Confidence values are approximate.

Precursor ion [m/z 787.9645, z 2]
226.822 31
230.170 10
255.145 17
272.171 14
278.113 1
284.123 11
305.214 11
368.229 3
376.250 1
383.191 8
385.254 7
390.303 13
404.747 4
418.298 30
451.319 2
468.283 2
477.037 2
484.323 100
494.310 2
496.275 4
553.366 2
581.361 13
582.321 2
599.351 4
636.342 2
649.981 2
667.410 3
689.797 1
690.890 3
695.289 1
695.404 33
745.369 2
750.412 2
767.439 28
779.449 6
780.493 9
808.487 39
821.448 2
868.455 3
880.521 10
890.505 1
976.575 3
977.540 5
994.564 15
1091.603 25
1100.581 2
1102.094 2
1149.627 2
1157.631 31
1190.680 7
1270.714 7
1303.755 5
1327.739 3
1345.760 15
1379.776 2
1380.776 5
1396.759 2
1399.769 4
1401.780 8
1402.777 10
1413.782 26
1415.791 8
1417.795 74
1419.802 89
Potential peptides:
1) (+304.21)-LYNLPADVLPR, probability 0.99
PTMs: a TMTpro tag on the N-terminus
Molecular formula: C67[13C]7H120N16[15N]2O19
Error: -0.5 ppm
Bonds covered: 8 of 10
Stretches of unproven order: P5-A6, P10-R11
Assignments: 255.15 y2-NH3, 272.17 y2, 278.11 int(YN), 284.12 int(PAD), 305.21 tag ion, 368.23 y3-NH3, 383.19 int(PADV), 385.25 y3, 390.30 a1, 418.30 b1, 484.32 y4, 496.28 int(PADVL), 553.37 a2, 581.36 b2, 582.32 y5-NH3, 599.35 y5, 667.41 a3, 695.40 b3, 750.41 y7-NH3, 767.44 y7, 779.45 prec-NH3++, 780.49 a4, 808.49 b4, 880.52 y8, 976.58 b6, 977.54 y9-NH3, 994.56 y9, 1091.60 b7, 1157.63 y10, 1190.68 b8, 1303.76 b9

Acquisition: The protein sample was treated with trypsin for digestion. MS/MS acquired on Orbitrap Fusion Lumos.